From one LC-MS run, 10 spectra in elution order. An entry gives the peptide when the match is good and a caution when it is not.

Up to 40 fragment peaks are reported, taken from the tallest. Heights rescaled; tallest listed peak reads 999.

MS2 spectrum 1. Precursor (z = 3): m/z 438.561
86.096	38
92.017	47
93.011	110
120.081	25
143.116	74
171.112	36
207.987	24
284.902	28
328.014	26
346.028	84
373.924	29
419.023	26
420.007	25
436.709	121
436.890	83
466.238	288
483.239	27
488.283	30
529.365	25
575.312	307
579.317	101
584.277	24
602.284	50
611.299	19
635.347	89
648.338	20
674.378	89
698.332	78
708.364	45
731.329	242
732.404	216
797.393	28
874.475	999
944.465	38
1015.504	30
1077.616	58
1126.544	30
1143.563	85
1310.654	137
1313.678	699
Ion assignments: 483.239 y4+ | 611.299 y5+ | 698.332 y6+ | 797.393 y7+ | 944.465 y8+ | 1015.504 y9+ | 1143.563 y10+ | 171.112 b2+ | 1126.544 y10-NH3+ | 143.116 a2+ | 120.081 Imm-F
Proposed peptide: AVQAFVSQHGNR, 90%
PTMs: none; Formula: C56H88N20O17; Share of listed intensity explained: 10%; Bond coverage: 7 of 11; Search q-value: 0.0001

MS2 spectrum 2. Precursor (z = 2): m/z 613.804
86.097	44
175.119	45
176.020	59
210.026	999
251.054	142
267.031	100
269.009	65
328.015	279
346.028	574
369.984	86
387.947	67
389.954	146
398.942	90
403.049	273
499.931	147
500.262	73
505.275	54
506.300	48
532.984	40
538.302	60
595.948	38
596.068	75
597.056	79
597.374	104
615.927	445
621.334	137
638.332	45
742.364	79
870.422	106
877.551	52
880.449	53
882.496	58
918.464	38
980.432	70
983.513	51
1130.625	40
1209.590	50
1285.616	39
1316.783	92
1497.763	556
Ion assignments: 175.119 y1+ | 742.364 y6+ | 870.422 y7+ | 983.513 y8+ | 86.097 Imm-L/I
Proposed peptide: DQIQHVEMAR, 90%
PTMs: none; Formula: C50H83N17O17S; Share of listed intensity explained: 6%; Bond coverage: 4 of 9; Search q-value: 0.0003

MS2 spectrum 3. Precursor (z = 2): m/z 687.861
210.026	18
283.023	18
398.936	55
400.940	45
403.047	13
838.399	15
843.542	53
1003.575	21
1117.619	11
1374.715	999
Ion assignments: 843.542 y8+ | 1003.575 y9+ | 1117.619 y10+ | 1374.715 parent+
Proposed peptide: AGENC(+57.02)GVLLRGTK, 90%
PTMs: carbamidomethylation on C5; Formula: C56H99N19O19S; Share of listed intensity explained: 87%; Bond coverage: 3 of 12; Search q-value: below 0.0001

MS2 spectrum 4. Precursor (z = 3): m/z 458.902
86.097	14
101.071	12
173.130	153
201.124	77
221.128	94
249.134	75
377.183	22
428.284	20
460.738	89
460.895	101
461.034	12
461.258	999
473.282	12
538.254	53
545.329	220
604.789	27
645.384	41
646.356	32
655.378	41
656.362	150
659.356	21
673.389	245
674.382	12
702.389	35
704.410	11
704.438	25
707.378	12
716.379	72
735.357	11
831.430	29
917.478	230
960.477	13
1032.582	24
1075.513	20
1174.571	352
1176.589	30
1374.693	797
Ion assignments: 702.389 y6+ | 831.430 y7+ | 960.477 y8+ | 1075.513 y9+ | 538.254 y9++ | 1174.571 y10+ | 201.124 b2+ | 173.130 a2+ | 1374.693 parent+ | 86.097 Imm-L/I
Proposed peptide: SLVDEEGNDRLK, 90%
PTMs: none; Formula: C56H95N17O23; Share of listed intensity explained: 37%; Bond coverage: 5 of 11; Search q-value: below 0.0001

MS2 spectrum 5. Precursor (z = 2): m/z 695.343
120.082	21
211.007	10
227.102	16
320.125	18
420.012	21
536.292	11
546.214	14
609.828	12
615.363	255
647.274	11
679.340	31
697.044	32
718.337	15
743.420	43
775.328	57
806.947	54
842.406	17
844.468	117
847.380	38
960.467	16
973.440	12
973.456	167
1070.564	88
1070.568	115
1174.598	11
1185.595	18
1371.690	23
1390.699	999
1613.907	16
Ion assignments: 615.363 y5+ | 743.420 y6+ | 844.468 y7+ | 1070.568 y9+ | 1185.595 y10+ | 320.125 b3+ | 546.214 b5+ | 647.274 b6+ | 775.328 b7+ | 120.082 Imm-F
Proposed peptide: FGDPETQPVMLR, 75% or FGDPETQPIMVR, 10%

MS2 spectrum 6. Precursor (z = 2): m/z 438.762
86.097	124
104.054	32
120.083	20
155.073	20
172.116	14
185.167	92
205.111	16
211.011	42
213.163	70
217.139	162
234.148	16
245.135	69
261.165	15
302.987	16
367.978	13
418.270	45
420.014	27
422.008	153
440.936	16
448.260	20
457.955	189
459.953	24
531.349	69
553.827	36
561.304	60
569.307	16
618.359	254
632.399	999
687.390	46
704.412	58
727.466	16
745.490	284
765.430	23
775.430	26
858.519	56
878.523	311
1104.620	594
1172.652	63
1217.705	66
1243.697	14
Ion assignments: 234.148 y2+ | 418.270 y4+ | 531.349 y5+ | 632.399 y6+ | 745.490 y7+ | 245.135 b2+ | 727.466 y7-H2O+ | 217.139 a2+ | 86.097 Imm-L/I | 104.054 Imm-M
Proposed peptide: MLTIALSK, 99%
PTMs: none; Formula: C39H73N9O11S; Share of listed intensity explained: 43%; Bond coverage: 5 of 7; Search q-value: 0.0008

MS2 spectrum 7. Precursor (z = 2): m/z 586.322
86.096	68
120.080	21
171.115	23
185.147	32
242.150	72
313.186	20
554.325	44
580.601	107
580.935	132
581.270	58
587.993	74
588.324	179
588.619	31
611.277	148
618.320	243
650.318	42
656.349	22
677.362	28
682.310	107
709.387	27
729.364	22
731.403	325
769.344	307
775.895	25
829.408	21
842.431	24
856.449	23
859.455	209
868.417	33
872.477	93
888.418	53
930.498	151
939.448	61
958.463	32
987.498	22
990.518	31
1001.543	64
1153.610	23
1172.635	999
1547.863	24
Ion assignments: 618.320 y6+ | 731.403 y7+ | 859.455 y8+ | 930.498 y9+ | 1001.543 y10+ | 171.115 b2+ | 242.150 b3+ | 313.186 b4+ | 554.325 b6+ | 842.431 y8-NH3+ | 86.096 Imm-L/I
Proposed peptide: GLAAQLSDIAGR, 90%
PTMs: none; Formula: C49H86N16O17; Share of listed intensity explained: 31%; Bond coverage: 5 of 11; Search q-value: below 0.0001

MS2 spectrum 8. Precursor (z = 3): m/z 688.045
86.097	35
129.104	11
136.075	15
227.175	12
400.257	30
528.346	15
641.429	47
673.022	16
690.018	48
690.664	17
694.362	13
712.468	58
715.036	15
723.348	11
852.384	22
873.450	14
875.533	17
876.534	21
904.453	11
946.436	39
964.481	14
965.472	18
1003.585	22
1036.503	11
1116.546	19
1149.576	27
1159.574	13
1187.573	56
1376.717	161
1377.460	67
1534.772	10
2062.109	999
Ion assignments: 400.257 y4+ | 528.346 y5+ | 641.429 y6+ | 712.468 y7+ | 875.533 y8+ | 1003.585 y10+ | 946.436 b8+ | 1116.546 b10+ | 1187.573 b11+ | 1534.772 b14+ | 1159.574 a11+ | 2062.109 parent+ | 86.097 Imm-L/I | 136.075 Imm-Y
Proposed peptide: GNDQVRFELGAYALKPGVK, 90%
PTMs: none; Formula: C93H148N26O27; Share of listed intensity explained: 73%; Bond coverage: 8 of 18; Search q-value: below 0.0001

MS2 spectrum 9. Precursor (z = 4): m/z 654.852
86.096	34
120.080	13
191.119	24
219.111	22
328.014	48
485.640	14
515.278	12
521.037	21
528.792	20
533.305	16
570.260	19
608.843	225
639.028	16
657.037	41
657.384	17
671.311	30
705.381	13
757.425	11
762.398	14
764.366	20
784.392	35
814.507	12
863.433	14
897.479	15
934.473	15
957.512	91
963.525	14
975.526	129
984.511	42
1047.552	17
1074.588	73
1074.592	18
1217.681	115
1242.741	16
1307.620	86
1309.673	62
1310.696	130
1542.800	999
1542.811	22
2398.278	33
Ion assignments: 533.305 y5+ | 963.525 y9+ | 608.843 y11++ | 1542.800 y14+ | 762.398 y21+++ | 2398.278 y22+ | 219.111 b2+ | 975.526 b9+ | 1074.592 b10+ | 757.425 b7-NH3+ | 957.512 b9-H2O+ | 528.792 b10-H2O++ | 191.119 a2+ | 86.096 Imm-L/I | 120.080 Imm-F
Proposed peptide: AFITVNKNSVPNDPRSPFVTSGLR, 90%
PTMs: none; Formula: C116H186N34O35; Share of listed intensity explained: 65%; Bond coverage: 7 of 23; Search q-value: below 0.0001
Probable co-eluting peptide: YVLAVGAQDFAR (2+), giving 764.366 y7+ | 863.433 y8+ | 934.473 y9+ | 1047.552 y10+

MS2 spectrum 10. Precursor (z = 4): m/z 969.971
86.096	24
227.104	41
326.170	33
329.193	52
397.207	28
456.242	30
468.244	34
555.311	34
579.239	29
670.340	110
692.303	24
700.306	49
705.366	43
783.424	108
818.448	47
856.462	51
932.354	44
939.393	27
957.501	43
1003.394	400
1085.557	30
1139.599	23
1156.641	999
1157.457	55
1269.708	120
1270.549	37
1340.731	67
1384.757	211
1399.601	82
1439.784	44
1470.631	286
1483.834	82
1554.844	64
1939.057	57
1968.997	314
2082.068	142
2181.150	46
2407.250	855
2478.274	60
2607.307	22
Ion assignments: 856.462 y7+ | 957.501 y8+ | 1085.557 y9+ | 1269.708 y11+ | 1340.731 y12+ | 1439.784 y13+ | 1554.844 y14+ | 1968.997 y18+ | 2082.068 y19+ | 2181.150 y20+ | 2407.250 y22+ | 2478.274 y23+ | 2607.307 y24+ | 932.354 b7+ | 1003.394 b8+ | 1157.457 b10+ | 579.239 b10++ | 1270.549 b11+ | 1399.601 b12+ | 700.306 b12++ | 1470.631 b13+ | 1139.599 y10-NH3+ | 818.448 y15-H2O++ | 939.393 b8-CH4SO+ | 227.104 internal PE | 326.170 internal PEV | 397.207 internal PGLE | 468.244 internal PGLEA | 86.096 Imm-L/I
Proposed peptide: M(+15.99)QFQHDEAPGLEAPEVLGEEVDVALAQTPVRNDQK, 90%
PTMs: oxidation on M1; Formula: C166H262N46O59S; Share of listed intensity explained: 64%; Bond coverage: 16 of 34; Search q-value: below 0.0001
Probable co-eluting peptide: AIAEAVDIPQILYNVPGR (2+), giving 329.193 y3+ | 456.242 b5+ | 555.311 b6+ | 670.340 b7+ | 705.366 y6+ | 783.424 b8+ | 1156.641 y10+ | 1384.757 y12+ | 1483.834 y13+

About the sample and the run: The sample derives from Pseudomonas fluorescens. The sample: material: cells; medium: BHI broth; time: 24 h growth; extract: whole-cell lysate, tryptic digest. Digested with trypsin. The spectra were recorded on TripleTOF 6600.